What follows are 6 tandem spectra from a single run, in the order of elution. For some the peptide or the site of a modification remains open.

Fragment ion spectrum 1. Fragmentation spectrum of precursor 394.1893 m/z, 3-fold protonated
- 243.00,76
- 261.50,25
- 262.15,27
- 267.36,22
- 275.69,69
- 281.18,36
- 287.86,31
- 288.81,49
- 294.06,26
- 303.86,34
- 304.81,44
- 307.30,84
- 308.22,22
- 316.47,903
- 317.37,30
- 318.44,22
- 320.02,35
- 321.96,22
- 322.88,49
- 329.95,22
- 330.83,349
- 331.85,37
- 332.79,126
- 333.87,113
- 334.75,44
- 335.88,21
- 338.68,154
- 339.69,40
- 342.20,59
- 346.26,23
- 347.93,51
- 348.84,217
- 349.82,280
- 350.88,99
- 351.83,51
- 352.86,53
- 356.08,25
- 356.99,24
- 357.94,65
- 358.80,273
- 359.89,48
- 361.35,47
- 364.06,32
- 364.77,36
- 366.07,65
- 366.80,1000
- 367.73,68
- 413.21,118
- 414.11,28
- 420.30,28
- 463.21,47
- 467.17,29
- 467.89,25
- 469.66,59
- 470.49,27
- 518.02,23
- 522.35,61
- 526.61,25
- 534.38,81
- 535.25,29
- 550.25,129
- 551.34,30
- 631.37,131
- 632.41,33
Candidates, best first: unassigned

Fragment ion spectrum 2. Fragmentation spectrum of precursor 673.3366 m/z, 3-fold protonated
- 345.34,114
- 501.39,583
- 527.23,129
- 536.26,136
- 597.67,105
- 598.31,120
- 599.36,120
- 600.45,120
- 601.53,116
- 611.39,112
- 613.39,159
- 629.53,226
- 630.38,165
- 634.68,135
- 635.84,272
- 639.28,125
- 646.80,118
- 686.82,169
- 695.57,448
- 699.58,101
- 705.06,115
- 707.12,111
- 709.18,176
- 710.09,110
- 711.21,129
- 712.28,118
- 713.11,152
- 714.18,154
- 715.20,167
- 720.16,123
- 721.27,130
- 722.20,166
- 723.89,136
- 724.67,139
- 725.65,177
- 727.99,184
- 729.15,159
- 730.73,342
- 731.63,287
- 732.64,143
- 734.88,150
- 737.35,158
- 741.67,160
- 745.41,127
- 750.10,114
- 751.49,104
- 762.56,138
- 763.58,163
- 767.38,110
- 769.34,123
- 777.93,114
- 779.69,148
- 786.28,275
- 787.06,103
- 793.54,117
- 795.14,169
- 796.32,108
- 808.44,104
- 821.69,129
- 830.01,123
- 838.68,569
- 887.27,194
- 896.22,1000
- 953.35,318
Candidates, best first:
  LNDSQAPKADAQQN(deam)KFNK (prob. 0.75)
  LNDSQAPKADAQQNKFN(deam)K (prob. 0.10)
  LNDSQAPKADAQQ(deam)NKFNK (prob. 0.05)
  LNDSQAPKADAQ(deam)QNKFNK (prob. 0.05)
Interpreted peaks (first sequence):
- 345.34,114 "unassigned"
- 501.39,583 "unassigned"
- 527.23,129 "unassigned"
- 536.26,136 "y4"
- 597.67,105 "unassigned"
- 598.31,120 "unassigned"
- 599.36,120 "unassigned"
- 600.45,120 "unassigned"
- 601.53,116 "unassigned"
- 611.39,112 "unassigned"
- 613.39,159 "unassigned"
- 629.53,226 "unassigned"
- 630.38,165 "unassigned"
- 634.68,135 "unassigned"
- 635.84,272 "unassigned"
- 639.28,125 "unassigned"
- 646.80,118 "y11²⁺"
- 686.82,169 "unassigned"
- 695.57,448 "y12²⁺"
- 699.58,101 "unassigned"
- 705.06,115 "unassigned"
- 707.12,111 "unassigned"
- 709.18,176 "unassigned"
- 710.09,110 "unassigned"
- 711.21,129 "unassigned"
- 712.28,118 "unassigned"
- 713.11,152 "unassigned"
- 714.18,154 "unassigned"
- 715.20,167 "unassigned"
- 720.16,123 "unassigned"
- 721.27,130 "unassigned"
- 722.20,166 "unassigned"
- 723.89,136 "unassigned"
- 724.67,139 "unassigned"
- 725.65,177 "unassigned"
- 727.99,184 "unassigned"
- 729.15,159 "unassigned"
- 730.73,342 "y13²⁺"
- 731.63,287 "unassigned"
- 732.64,143 "unassigned"
- 734.88,150 "unassigned"
- 737.35,158 "unassigned"
- 741.67,160 "unassigned"
- 745.41,127 "unassigned"
- 750.10,114 "unassigned"
- 751.49,104 "unassigned"
- 762.56,138 "unassigned"
- 763.58,163 "unassigned"
- 767.38,110 "unassigned"
- 769.34,123 "unassigned"
- 777.93,114 "unassigned"
- 779.69,148 "unassigned"
- 786.28,275 "unassigned"
- 787.06,103 "unassigned"
- 793.54,117 "unassigned"
- 795.14,169 "y14²⁺"
- 796.32,108 "unassigned"
- 808.44,104 "unassigned"
- 821.69,129 "unassigned"
- 830.01,123 "unassigned"
- 838.68,569 "y15²⁺"
- 887.27,194 "unassigned"
- 896.22,1000 "y16²⁺"
- 953.35,318 "y17²⁺"

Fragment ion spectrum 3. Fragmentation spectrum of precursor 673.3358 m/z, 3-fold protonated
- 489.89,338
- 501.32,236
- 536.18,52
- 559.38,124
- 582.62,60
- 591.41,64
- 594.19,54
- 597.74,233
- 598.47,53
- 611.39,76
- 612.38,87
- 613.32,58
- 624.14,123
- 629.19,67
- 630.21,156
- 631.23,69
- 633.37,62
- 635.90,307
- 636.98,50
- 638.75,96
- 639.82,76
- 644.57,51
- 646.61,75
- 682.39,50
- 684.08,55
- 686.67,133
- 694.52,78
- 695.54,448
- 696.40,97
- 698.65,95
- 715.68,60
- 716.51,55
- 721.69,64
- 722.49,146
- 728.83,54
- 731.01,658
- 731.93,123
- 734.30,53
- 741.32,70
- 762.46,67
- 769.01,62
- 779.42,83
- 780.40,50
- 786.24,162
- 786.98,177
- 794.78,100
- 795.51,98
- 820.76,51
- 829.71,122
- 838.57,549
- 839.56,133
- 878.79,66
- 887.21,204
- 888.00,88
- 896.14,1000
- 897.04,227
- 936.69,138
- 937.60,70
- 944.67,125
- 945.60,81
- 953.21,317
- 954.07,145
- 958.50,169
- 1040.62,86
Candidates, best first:
  LNDSQAPKADAQQNKFN(deam)K (prob. 0.65)
  LNDSQAPKADAQQN(deam)KFNK (prob. 0.25)
  LNDSQAPKADAQQ(deam)NKFNK (prob. 0.05)
Interpreted peaks (first sequence):
- 489.89,338 "y8²⁺"
- 501.32,236 "unassigned"
- 536.18,52 "unassigned"
- 559.38,124 "unassigned"
- 582.62,60 "unassigned"
- 591.41,64 "unassigned"
- 594.19,54 "unassigned"
- 597.74,233 "y16³⁺"
- 598.47,53 "unassigned"
- 611.39,76 "unassigned"
- 612.38,87 "unassigned"
- 613.32,58 "unassigned"
- 624.14,123 "unassigned"
- 629.19,67 "b6"
- 630.21,156 "unassigned"
- 631.23,69 "unassigned"
- 633.37,62 "y5-H2O"
- 635.90,307 "y17³⁺"
- 636.98,50 "unassigned"
- 638.75,96 "unassigned"
- 639.82,76 "unassigned"
- 644.57,51 "unassigned"
- 646.61,75 "unassigned"
- 682.39,50 "unassigned"
- 684.08,55 "unassigned"
- 686.67,133 "unassigned"
- 694.52,78 "unassigned"
- 695.54,448 "y12²⁺"
- 696.40,97 "unassigned"
- 698.65,95 "unassigned"
- 715.68,60 "unassigned"
- 716.51,55 "unassigned"
- 721.69,64 "unassigned"
- 722.49,146 "unassigned"
- 728.83,54 "unassigned"
- 731.01,658 "y13²⁺"
- 731.93,123 "unassigned"
- 734.30,53 "unassigned"
- 741.32,70 "b14²⁺"
- 762.46,67 "unassigned"
- 769.01,62 "unassigned"
- 779.42,83 "y6"
- 780.40,50 "y6+i"
- 786.24,162 "unassigned"
- 786.98,177 "unassigned"
- 794.78,100 "y14²⁺"
- 795.51,98 "unassigned"
- 820.76,51 "unassigned"
- 829.71,122 "unassigned"
- 838.57,549 "y15²⁺"
- 839.56,133 "unassigned"
- 878.79,66 "unassigned"
- 887.21,204 "unassigned"
- 888.00,88 "unassigned"
- 896.14,1000 "y16²⁺"
- 897.04,227 "unassigned"
- 936.69,138 "b17²⁺"
- 937.60,70 "unassigned"
- 944.67,125 "unassigned"
- 945.60,81 "unassigned"
- 953.21,317 "y17²⁺"
- 954.07,145 "unassigned"
- 958.50,169 "unassigned"
- 1040.62,86 "b10"

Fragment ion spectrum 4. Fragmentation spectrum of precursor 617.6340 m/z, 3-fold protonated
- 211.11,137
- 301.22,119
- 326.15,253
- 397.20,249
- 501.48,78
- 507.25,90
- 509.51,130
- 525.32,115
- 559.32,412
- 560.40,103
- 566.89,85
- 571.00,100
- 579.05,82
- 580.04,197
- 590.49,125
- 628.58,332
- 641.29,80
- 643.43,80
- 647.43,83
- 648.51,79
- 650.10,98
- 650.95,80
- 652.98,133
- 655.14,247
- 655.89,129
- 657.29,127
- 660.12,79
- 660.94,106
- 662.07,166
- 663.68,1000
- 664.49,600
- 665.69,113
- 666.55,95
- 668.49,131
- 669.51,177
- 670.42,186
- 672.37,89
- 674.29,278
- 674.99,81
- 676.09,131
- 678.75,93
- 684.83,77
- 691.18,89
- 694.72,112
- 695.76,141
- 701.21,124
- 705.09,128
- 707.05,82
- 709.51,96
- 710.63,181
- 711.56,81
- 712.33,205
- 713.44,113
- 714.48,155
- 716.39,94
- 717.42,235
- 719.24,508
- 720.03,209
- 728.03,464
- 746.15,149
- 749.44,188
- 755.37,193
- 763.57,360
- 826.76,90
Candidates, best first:
  LN(-nh3)DAQAPKEEDNNKPGK (prob. 0.70)
Interpreted peaks:
- 211.11,137 "b2"
- 301.22,119 "y3"
- 326.15,253 "b3"
- 397.20,249 "b4"
- 501.48,78 "unassigned"
- 507.25,90 "unassigned"
- 509.51,130 "unassigned"
- 525.32,115 "b5 or y5-H2O"
- 559.32,412 "unassigned"
- 560.40,103 "unassigned"
- 566.89,85 "unassigned"
- 571.00,100 "unassigned"
- 579.05,82 "unassigned"
- 580.04,197 "y10²⁺ or y16³⁺"
- 590.49,125 "unassigned"
- 628.58,332 "y11²⁺"
- 641.29,80 "unassigned"
- 643.43,80 "unassigned"
- 647.43,83 "unassigned"
- 648.51,79 "unassigned"
- 650.10,98 "unassigned"
- 650.95,80 "unassigned"
- 652.98,133 "unassigned"
- 655.14,247 "unassigned"
- 655.89,129 "unassigned"
- 657.29,127 "y6"
- 660.12,79 "unassigned"
- 660.94,106 "unassigned"
- 662.07,166 "unassigned"
- 663.68,1000 "y12²⁺"
- 664.49,600 "unassigned"
- 665.69,113 "unassigned"
- 666.55,95 "unassigned"
- 668.49,131 "unassigned"
- 669.51,177 "unassigned"
- 670.42,186 "unassigned"
- 672.37,89 "unassigned"
- 674.29,278 "unassigned"
- 674.99,81 "unassigned"
- 676.09,131 "unassigned"
- 678.75,93 "unassigned"
- 684.83,77 "unassigned"
- 691.18,89 "unassigned"
- 694.72,112 "unassigned"
- 695.76,141 "unassigned"
- 701.21,124 "unassigned"
- 705.09,128 "unassigned"
- 707.05,82 "unassigned"
- 709.51,96 "unassigned"
- 710.63,181 "unassigned"
- 711.56,81 "unassigned"
- 712.33,205 "unassigned"
- 713.44,113 "unassigned"
- 714.48,155 "unassigned"
- 716.39,94 "unassigned"
- 717.42,235 "unassigned"
- 719.24,508 "unassigned"
- 720.03,209 "unassigned"
- 728.03,464 "y13²⁺"
- 746.15,149 "unassigned"
- 749.44,188 "unassigned"
- 755.37,193 "unassigned"
- 763.57,360 "y14²⁺"
- 826.76,90 "unassigned"

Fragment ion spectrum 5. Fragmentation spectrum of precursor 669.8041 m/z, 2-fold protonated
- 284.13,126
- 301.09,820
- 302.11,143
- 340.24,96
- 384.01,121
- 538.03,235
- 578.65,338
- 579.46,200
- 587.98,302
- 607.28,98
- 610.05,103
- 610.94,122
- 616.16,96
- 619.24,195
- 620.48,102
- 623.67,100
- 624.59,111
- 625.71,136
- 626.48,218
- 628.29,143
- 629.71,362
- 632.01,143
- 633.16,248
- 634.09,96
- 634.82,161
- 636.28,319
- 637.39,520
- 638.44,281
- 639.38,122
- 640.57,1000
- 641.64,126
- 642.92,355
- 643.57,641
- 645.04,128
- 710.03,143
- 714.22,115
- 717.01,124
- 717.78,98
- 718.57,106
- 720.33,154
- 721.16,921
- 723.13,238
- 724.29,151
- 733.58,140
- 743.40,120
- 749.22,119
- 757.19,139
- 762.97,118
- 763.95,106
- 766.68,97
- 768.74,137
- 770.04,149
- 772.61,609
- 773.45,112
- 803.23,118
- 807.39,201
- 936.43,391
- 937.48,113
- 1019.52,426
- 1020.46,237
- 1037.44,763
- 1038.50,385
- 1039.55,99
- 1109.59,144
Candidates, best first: no reliable match

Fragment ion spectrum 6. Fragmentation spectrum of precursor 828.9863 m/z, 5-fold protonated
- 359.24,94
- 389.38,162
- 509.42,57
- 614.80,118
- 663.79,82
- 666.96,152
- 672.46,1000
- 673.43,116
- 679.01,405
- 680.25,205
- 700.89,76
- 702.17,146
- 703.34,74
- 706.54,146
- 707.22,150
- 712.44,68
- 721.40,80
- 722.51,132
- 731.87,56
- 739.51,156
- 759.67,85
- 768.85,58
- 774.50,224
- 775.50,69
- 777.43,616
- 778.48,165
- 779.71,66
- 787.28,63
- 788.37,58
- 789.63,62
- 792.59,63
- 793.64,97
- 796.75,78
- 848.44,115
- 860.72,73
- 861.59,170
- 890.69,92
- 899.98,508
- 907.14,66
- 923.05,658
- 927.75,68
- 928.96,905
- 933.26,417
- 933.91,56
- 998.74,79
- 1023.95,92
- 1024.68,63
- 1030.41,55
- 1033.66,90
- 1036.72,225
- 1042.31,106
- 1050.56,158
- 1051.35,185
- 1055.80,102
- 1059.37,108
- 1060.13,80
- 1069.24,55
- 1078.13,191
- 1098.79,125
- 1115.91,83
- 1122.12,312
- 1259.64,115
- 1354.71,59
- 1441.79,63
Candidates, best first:
  DREDADIQREDPQARPLEGSSSEDSPPEGQAPPSHSPR with an M+1 precursor (prob. 0.90)
Interpreted peaks:
- 359.24,94 "y3"
- 389.38,162 "y7²⁺"
- 509.42,57 "unassigned"
- 614.80,118 "b10²⁺"
- 663.79,82 "unassigned"
- 666.96,152 "unassigned"
- 672.46,1000 "b11²⁺"
- 673.43,116 "unassigned"
- 679.01,405 "y13²⁺"
- 680.25,205 "unassigned"
- 700.89,76 "unassigned"
- 702.17,146 "b6"
- 703.34,74 "b6+i"
- 706.54,146 "unassigned"
- 707.22,150 "unassigned"
- 712.44,68 "unassigned"
- 721.40,80 "unassigned"
- 722.51,132 "y14²⁺"
- 731.87,56 "unassigned"
- 739.51,156 "unassigned"
- 759.67,85 "unassigned"
- 768.85,58 "unassigned"
- 774.50,224 "unassigned"
- 775.50,69 "unassigned"
- 777.43,616 "y7"
- 778.48,165 "y7+i"
- 779.71,66 "unassigned"
- 787.28,63 "a7"
- 788.37,58 "unassigned"
- 789.63,62 "unassigned"
- 792.59,63 "unassigned"
- 793.64,97 "unassigned"
- 796.75,78 "unassigned"
- 848.44,115 "y8"
- 860.72,73 "unassigned"
- 861.59,170 "b23³⁺"
- 890.69,92 "unassigned"
- 899.98,508 "b24³⁺"
- 907.14,66 "unassigned"
- 923.05,658 "unassigned"
- 927.75,68 "unassigned"
- 928.96,905 "b25³⁺"
- 933.26,417 "y27³⁺"
- 933.91,56 "unassigned"
- 998.74,79 "unassigned"
- 1023.95,92 "unassigned"
- 1024.68,63 "unassigned"
- 1030.41,55 "unassigned"
- 1033.66,90 "y10"
- 1036.72,225 "b28³⁺"
- 1042.31,106 "unassigned"
- 1050.56,158 "unassigned"
- 1051.35,185 "unassigned"
- 1055.80,102 "unassigned"
- 1059.37,108 "unassigned"
- 1060.13,80 "unassigned"
- 1069.24,55 "unassigned"
- 1078.13,191 "unassigned"
- 1098.79,125 "unassigned"
- 1115.91,83 "unassigned"
- 1122.12,312 "b31³⁺"
- 1259.64,115 "y12"
- 1354.71,59 "unassigned"
- 1441.79,63 "unassigned"

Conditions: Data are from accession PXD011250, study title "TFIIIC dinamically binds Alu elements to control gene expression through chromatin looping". Source organism: Homo sapiens. The sample: extract: chromatin immunoprecipitation, on-bead tryptic digest. enzyme=trypsin. Spectra from LTQ Orbitrap Velos, fragmentation method CID. Low-resolution MS/MS; allow 0.5 m/z on fragment masses.